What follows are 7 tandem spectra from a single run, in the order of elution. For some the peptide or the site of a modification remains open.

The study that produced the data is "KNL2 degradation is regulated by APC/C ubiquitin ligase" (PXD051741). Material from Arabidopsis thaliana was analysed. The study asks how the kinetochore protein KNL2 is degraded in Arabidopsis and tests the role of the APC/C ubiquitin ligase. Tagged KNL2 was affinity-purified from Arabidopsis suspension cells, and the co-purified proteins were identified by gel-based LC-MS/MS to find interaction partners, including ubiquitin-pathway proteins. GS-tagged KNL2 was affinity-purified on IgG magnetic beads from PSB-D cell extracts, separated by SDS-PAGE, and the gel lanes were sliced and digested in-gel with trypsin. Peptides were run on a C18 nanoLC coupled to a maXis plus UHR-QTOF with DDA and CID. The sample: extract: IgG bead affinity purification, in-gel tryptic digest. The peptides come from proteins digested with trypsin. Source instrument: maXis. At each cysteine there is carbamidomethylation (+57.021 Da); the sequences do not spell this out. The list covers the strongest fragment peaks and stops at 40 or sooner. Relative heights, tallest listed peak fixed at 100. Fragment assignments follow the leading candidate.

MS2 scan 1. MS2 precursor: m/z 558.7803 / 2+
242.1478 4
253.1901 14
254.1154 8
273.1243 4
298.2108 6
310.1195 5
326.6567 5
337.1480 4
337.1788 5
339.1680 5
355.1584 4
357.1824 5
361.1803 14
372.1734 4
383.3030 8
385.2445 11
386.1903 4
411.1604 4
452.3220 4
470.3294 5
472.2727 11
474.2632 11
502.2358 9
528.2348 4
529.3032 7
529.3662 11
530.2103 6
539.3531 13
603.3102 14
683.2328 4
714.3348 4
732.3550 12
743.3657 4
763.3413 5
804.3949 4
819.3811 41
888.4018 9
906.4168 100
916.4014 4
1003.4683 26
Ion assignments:
ion	m/z
y3 +ADR	361.1803
y4 +I	474.2632
y5 +E	603.3102
y6 +E	732.3550
y7 +S	819.3811
y8 +S	906.4168
y9 +P	1003.4683
y9++	502.2358
y2-NH3	273.1243
y6-H2O	714.3348
y8-H2O	888.4018
EEI internal	372.1734
PSSEE internal	530.2103
Peptide call: IPSSEEIADR, probability 99%
PTMs: none

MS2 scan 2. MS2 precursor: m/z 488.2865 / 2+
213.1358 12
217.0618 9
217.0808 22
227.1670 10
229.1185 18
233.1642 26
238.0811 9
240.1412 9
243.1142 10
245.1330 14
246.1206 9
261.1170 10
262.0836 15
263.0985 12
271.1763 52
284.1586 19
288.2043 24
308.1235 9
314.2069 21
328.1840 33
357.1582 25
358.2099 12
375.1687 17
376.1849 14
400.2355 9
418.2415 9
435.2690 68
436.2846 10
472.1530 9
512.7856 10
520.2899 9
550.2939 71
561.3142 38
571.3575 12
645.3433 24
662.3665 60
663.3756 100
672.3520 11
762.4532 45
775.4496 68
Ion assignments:
ion	m/z
y2 +LR	288.2043
y4 +CI	561.3142
y5 +T	662.3665
y6 +L	775.4496
b3 +SLL	314.2069
y2-NH3	271.1763
y5-NH3	645.3433
LTC-H2O internal	357.1582
LTC internal	375.1687
Peptide call: SLLTCILR, probability 75%

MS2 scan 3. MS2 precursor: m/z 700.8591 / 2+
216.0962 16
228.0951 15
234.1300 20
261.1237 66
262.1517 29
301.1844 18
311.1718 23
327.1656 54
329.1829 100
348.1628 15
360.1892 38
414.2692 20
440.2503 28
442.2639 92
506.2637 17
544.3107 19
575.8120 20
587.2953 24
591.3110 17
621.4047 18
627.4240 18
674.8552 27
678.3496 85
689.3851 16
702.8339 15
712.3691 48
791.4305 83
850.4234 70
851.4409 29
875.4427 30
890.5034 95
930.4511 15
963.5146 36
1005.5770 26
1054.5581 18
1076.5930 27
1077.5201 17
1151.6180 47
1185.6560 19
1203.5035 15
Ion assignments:
ion	m/z
y4	506.2637
y6 +AT	678.3496
y7 +L	791.4305
y8 +V	890.5034
y10++ +PY	575.8120
PYV internal	360.1892
PYVLA internal	544.3107
Peptide call: YSPYVLATDMLK, probability 90%
PTMs: none

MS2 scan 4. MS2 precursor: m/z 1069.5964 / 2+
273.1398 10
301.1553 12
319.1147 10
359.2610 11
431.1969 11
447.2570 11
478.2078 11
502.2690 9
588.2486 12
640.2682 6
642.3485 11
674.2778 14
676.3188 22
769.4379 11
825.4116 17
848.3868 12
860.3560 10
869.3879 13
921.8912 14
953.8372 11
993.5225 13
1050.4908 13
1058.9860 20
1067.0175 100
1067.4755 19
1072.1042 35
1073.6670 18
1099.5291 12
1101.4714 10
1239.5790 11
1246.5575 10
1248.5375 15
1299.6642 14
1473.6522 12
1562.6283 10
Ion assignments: nothing assigned
Peptide call: none found

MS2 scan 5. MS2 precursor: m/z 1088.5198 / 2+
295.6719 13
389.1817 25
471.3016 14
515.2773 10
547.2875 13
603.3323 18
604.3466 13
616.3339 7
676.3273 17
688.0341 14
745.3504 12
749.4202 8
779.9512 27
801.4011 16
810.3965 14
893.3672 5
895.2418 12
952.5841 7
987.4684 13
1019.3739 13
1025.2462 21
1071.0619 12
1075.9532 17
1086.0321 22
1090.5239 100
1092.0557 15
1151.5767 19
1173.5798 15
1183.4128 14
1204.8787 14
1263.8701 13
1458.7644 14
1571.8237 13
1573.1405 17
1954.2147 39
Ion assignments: nothing assigned
Peptide call: unidentified

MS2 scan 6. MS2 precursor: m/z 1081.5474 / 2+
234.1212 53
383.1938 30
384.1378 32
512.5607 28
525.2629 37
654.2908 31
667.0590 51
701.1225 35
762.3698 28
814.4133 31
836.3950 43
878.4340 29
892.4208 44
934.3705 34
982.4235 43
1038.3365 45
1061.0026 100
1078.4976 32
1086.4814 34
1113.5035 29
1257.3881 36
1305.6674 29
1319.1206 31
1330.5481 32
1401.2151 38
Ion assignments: nothing assigned
Peptide call: unidentified

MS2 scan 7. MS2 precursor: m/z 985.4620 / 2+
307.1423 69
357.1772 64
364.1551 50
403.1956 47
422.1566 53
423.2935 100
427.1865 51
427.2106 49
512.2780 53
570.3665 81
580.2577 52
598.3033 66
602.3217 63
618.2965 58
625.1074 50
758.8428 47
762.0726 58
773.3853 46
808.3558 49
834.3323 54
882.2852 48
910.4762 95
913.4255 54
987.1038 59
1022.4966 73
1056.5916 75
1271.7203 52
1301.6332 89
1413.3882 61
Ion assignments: nothing assigned
Peptide call: none found